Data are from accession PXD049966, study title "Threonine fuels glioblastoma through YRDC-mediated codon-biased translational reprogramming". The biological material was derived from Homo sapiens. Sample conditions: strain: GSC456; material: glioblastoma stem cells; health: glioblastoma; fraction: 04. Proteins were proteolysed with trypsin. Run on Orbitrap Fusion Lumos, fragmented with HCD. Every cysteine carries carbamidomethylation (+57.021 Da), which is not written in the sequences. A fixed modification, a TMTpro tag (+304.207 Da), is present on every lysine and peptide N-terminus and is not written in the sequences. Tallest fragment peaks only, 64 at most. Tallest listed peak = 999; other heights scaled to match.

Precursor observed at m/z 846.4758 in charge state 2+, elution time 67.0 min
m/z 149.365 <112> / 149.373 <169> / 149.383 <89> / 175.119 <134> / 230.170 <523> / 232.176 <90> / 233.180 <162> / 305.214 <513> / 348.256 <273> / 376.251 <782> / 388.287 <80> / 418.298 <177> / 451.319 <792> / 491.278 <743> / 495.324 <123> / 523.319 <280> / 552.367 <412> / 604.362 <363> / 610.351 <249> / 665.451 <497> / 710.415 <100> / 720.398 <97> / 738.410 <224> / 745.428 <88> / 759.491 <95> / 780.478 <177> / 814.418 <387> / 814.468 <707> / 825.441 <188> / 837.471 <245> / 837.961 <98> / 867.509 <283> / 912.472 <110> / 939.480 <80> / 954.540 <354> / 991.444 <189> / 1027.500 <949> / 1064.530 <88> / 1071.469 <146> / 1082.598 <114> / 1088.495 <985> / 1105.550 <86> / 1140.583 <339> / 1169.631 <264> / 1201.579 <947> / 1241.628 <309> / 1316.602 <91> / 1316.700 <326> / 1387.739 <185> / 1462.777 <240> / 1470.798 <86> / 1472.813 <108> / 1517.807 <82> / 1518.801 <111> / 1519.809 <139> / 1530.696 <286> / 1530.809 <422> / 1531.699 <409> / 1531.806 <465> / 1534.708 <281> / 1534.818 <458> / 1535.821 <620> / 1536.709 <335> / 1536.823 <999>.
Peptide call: AFSQSSDLTK
Est. probability: 99%
Other possibilities: n/a
PTMs: only the fixed ones
Monoisotopic mass: 1690.9387 Da
Mass error: -1.0 ppm
Explained intensity: 41%
From protein: Zinc finger protein with KRAB and SCAN domains 1 (ZKSCAN1, P17029)
Residues: 469-478
Organism: Homo sapiens
Observed mass: 1690.937 Da
Peaks accounted for:
tag ion: 305.21
a1: 348.26
b1: 376.25
y1: 451.32
a2: 495.32
b2: 523.32
y2: 552.37
b3: 610.35
y3: 665.45
a4: 710.42
b4-H2O: 720.40
b4: 738.41
y4: 780.48
b5: 825.44
parent-H2O(2+): 837.47
parent-NH3(2+): 837.96
y5: 867.51
b6: 912.47
y6: 954.54
b7: 1027.50
y7: 1082.60
b8: 1140.58
y8: 1169.63
b9: 1241.63
y9: 1316.70